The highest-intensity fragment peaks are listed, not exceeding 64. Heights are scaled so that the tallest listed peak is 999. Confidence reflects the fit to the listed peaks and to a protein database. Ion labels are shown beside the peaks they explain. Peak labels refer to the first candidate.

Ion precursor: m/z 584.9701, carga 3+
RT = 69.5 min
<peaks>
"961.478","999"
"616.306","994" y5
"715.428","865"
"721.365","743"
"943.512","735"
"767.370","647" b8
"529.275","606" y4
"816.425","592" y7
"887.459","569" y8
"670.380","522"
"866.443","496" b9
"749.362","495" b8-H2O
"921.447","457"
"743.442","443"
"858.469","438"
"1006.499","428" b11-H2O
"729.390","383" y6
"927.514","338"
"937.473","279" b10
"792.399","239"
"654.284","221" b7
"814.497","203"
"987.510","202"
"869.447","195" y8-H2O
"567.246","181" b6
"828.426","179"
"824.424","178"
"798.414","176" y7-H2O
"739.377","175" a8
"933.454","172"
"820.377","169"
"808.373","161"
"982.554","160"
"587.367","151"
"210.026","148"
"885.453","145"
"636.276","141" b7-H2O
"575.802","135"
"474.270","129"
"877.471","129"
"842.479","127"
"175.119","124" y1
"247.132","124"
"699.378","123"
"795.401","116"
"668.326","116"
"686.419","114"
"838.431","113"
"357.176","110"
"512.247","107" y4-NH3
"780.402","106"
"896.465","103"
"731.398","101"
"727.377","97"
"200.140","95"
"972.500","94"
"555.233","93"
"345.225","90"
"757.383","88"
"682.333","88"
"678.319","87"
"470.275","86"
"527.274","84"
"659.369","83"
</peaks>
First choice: ATADHASLVASLSPQER
Confidence: 99%
Lower-ranked matches: n/a
Mods: none; Formula: C73H121N23O27; Theoretical neutral mass: 1751.8802 Da; Mass error: +4.7 ppm; Matched intensity: 40%; Bond coverage: 9 of 16; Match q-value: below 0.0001; Protein match: Thioredoxin domain protein (BN1205_075635, A0A0F7UZN1); Position in protein: 292-308; Precursor neutral mass: 1751.888 Da; Residues the ladder does not order: A1-A6, P14-E16

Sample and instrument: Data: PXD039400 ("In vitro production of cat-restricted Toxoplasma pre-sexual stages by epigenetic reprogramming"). Species listed for the study: Homo sapiens and Toxoplasma gondii RH. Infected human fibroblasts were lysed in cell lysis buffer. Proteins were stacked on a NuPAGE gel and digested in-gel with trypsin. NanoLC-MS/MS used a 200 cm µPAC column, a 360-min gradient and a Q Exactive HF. Digestion: trypsin. Acquisition was done on Q Exactive HF.